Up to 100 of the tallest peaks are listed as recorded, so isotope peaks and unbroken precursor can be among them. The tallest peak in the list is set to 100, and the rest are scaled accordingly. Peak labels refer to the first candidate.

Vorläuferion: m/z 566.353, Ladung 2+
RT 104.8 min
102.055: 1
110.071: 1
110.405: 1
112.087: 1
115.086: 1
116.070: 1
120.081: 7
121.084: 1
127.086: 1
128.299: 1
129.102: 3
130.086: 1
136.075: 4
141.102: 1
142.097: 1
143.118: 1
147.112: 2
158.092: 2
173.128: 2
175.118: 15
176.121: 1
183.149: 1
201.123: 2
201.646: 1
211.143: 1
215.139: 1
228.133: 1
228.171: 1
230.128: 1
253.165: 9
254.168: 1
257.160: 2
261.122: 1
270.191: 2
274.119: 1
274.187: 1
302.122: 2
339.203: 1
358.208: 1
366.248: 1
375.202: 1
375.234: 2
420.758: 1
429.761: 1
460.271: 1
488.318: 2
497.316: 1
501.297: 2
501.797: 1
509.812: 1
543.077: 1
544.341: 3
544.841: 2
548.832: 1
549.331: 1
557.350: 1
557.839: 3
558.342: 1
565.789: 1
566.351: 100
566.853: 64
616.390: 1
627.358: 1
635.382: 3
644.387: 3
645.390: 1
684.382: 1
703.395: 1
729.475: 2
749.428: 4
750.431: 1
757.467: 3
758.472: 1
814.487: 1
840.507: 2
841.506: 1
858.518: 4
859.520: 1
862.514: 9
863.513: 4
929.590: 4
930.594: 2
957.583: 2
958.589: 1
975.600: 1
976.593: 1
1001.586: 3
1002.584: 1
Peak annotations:
  175.118 y1 +R
  274.187 y2 +V
  375.234 y3 +T
  488.318 y4 +I
  635.382 y5 +F
  749.428 y6 +N
  862.514 y7 +L
  509.812 y8 2+ +R
  270.191 b2 +LR
  497.316 b4 +LN
  644.387 b5 +F
  757.467 b6 +I
  858.518 b7 +T
  429.761 b7 2+
  957.583 b8 +V
  158.092 y1-NH3
  257.160 y2-NH3
  358.208 y3-NH3
  1001.586 y8-NH3
  501.297 y8-NH3 2+
  253.165 b2-NH3
  366.248 b3-NH3
  627.358 b5-NH3
  840.507 b7-H2O
  420.758 b7-H2O 2+
  616.390 a5
  729.475 a6
  929.590 a8
  557.350 prec-H2O 2+
  557.839 prec-NH3 2+
  566.351 prec 2+
  173.128 internal TV-CO
  201.123 internal TV
  215.139 internal IT
  228.133 internal LN
  375.202 internal LNF
  112.087 immonium R-NH3
  120.081 immonium F
  121.084 immonium F isotope
  176.121 y1 isotope
  254.168 b2-NH3 isotope
  501.797 y8-NH3 2+ isotope
  558.342 prec-NH3 2+ isotope
  566.853 prec 2+ isotope
  645.390 b5 isotope
  750.431 y6 isotope
  758.472 b6 isotope
  841.506 b7-H2O isotope
  859.520 b7 isotope
  863.513 y7 isotope
  930.594 a8 isotope
  958.589 b8 isotope
  1002.584 y8-NH3 isotope
Call: LRLNFITVR
Probability: 0.99
Mods: none; Formula: C52H90N16O12; Intensity explained: 88%; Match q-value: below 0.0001; Measured neutral mass: 1130.691 Da

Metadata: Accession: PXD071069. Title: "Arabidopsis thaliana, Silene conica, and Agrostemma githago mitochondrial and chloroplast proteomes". The digestion used trypsin. Which instrument and fragmentation? Q Exactive HF and HCD.